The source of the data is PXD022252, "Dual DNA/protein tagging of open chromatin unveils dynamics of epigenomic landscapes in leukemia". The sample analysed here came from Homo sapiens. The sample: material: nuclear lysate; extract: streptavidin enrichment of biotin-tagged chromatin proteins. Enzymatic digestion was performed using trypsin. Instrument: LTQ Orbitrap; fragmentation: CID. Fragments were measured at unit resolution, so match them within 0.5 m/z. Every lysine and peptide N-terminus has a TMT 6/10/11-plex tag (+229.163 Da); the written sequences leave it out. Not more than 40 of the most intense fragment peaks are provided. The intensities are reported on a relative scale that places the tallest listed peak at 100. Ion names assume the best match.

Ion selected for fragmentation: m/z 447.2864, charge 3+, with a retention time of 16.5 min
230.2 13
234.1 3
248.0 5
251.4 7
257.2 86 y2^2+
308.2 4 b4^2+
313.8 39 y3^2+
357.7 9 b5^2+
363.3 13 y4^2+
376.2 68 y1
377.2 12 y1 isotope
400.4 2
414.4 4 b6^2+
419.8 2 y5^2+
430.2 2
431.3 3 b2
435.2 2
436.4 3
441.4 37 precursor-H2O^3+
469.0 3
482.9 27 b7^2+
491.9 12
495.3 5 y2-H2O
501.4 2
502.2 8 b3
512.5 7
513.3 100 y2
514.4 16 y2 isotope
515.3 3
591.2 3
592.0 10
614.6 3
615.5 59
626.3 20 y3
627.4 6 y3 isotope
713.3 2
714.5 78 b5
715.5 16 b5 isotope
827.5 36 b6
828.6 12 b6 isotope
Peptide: NSALVIHK (99%)
Modified residues: only the fixed ones | Elemental formula: C55[13C]8H108N14[15N]2O15 | Error: -1.2 ppm | Share of listed intensity explained: 81% | Observed mass: 1338.837 Da